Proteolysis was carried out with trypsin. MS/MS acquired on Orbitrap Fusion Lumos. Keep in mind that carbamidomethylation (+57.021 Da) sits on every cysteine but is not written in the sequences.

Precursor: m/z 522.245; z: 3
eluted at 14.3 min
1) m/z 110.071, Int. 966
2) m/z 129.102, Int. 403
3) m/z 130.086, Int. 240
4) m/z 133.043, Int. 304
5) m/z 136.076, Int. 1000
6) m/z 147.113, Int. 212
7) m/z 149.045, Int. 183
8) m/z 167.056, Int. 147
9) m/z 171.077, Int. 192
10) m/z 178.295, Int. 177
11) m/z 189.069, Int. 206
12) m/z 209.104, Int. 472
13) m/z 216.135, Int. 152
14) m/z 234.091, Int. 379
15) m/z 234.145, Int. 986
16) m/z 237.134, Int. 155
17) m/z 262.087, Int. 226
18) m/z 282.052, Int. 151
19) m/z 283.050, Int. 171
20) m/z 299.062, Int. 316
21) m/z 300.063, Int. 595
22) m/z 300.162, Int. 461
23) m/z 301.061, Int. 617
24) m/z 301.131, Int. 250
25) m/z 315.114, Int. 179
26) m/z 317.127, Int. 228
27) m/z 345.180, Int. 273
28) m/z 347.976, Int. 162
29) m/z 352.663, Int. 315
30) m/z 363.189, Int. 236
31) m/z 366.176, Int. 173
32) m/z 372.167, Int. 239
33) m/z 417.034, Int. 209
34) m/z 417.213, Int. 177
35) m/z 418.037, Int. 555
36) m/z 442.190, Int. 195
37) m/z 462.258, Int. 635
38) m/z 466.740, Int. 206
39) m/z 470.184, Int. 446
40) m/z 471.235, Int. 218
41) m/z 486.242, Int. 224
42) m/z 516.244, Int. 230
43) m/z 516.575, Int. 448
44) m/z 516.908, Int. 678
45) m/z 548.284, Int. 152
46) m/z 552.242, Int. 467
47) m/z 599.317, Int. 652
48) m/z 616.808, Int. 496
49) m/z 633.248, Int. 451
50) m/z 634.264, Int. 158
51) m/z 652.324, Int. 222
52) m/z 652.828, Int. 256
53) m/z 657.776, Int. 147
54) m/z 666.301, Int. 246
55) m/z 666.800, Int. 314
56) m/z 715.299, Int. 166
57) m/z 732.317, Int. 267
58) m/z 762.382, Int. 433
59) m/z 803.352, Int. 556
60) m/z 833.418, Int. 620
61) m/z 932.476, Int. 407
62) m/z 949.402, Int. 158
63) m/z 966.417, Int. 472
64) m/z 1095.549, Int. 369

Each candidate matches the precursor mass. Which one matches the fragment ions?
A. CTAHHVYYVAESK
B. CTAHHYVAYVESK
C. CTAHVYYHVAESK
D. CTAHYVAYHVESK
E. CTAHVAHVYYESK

D: CTAHYVAYHVESK.

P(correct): 0.99
Assigned peaks: 136.08 -> Y immonium; 234.15 -> y2; 110.07 -> H immonium; 516.91 -> precursor-NH3³⁺ M+1; 599.32 -> y5; 462.26 -> y4; 833.42 -> y7; 803.35 -> b7; 616.81 -> y10²⁺; 966.42 -> b8; 209.10 -> int AH; 552.24 -> b9²⁺; 300.16 -> y5²⁺; 633.25 -> b5; 516.58 -> precursor-NH3³⁺; 470.18 -> b4; 762.38 -> y6; 129.10 -> y1-H2O; 234.09 -> a2; 1095.55 -> y9; 666.80 -> b11²⁺ M+1; 133.04 -> a1; 345.18 -> y3-H2O; 732.32 -> b6; 652.83 -> y11²⁺ M+1; 301.13 -> int HY; 666.30 -> b11²⁺; 130.09 -> y1-NH3; 372.17 -> int AHY; 363.19 -> y3; 516.24 -> precursor-H2O³⁺; 317.13 -> b5²⁺; 262.09 -> b2; 652.32 -> y11²⁺; 471.24 -> int AHYV; 147.11 -> y1; 442.19 -> a4; 315.11 -> b3-H2O; 417.21 -> y7²⁺; 366.18 -> int HVE; 237.13 -> int HV; 216.14 -> y2-H2O; 548.28 -> y9²⁺